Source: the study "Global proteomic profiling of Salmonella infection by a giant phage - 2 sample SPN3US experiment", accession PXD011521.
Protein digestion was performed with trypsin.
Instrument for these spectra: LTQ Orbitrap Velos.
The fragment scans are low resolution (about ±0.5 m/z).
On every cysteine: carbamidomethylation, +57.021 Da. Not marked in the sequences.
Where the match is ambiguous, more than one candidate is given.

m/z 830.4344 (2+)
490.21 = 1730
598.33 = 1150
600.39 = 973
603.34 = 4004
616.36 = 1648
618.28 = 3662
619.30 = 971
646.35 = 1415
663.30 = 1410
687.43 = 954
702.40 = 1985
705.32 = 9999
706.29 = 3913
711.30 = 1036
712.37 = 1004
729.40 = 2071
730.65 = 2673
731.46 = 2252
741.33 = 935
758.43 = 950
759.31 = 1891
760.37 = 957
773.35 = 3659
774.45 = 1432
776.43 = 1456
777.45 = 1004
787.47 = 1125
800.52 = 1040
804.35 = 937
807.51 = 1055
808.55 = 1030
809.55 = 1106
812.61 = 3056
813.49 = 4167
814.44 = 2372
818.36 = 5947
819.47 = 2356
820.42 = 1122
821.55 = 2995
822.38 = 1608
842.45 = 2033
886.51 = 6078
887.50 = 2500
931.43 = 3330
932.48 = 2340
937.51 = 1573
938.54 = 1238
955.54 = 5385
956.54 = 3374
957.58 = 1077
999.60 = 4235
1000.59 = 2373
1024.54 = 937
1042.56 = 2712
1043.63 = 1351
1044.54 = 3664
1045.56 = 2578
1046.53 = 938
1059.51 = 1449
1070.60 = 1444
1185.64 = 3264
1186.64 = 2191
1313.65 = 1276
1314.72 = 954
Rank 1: CLQTLLLLSQEDAR
Match confidence: very likely
Modifications: only the fixed ones
Elemental formula: C70H122N20O24S
Matched intensity: 47%
Bond coverage: 6 of 13
Precursor neutral mass: 1658.854 Da
Order not fixed by the main ion series: C1-L5, E11-R14
Labelled peaks: y4 (490.21) | y5 (618.28) | y6 (705.32) | y7 (818.36) | y8 (931.43) | y9 (1044.54) | b5 (616.36) | b6 (729.40) | b7 (842.45) | b8 (955.54) | b9 (1042.56) | b5-H2O (598.33) | b6-H2O (711.30) | b8-H2O (937.51) | b9-H2O (1024.54) | p-H2O^2+ (821.55) | y5 M+1 (619.30) | y6 M+1 (706.29) | y7 M+1 (819.47) | y8 M+1 (932.48) | b8 M+1 (956.54) | b9 M+1 (1043.63) | y9 M+1 (1045.56)